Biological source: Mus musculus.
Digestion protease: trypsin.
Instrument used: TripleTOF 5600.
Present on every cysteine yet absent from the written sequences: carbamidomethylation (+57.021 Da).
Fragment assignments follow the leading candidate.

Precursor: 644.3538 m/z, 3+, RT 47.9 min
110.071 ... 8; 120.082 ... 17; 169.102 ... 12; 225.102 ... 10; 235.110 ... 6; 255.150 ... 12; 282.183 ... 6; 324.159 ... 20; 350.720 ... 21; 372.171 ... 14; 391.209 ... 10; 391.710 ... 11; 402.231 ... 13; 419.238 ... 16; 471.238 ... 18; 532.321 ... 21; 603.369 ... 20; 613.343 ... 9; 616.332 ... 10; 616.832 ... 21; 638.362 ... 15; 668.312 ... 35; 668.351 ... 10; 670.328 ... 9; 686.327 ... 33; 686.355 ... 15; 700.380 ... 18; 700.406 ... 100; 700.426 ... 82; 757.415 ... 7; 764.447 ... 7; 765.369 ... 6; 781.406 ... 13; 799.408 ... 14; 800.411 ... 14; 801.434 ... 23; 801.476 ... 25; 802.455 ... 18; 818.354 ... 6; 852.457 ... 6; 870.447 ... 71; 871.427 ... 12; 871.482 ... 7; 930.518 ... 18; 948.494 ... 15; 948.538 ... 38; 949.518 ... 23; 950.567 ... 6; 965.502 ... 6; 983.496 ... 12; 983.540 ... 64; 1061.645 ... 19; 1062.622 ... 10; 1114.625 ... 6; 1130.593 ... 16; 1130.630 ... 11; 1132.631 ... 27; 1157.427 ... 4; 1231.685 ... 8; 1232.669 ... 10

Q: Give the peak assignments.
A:
- y_3, 419.24
- y_4, 532.32
- y_5, 603.37
- y_6, 700.41
- y_6 2+, 350.72
- y_7, 801.48
- y_8, 948.54
- y_10, 1132.63
- b_2, 225.10
- b_3, 372.17
- b_4, 471.24
- b_6, 686.33
- b_7, 799.41
- b_8, 870.45
- b_9, 983.54
- b_10, 1130.59
- b_11 2+, 616.33
- b_13 2+, 700.38
- y_2-NH3, 255.15
- y_8-H2O, 930.52
- y_10-H2O, 1114.63
- b_6-H2O, 668.31
- b_7-H2O, 781.41
- b_7-H2O 2+, 391.21
- b_8-H2O, 852.46
- b_9-H2O, 965.50
- prec-H2O 3+, 638.36
- internal SF, 235.11
- internal PAL, 282.18
- imm. H, 110.07
- imm. F, 120.08
- b_7 M+1, 800.41

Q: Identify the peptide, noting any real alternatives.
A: HSFVQSLALFTPALFPR, high, 99%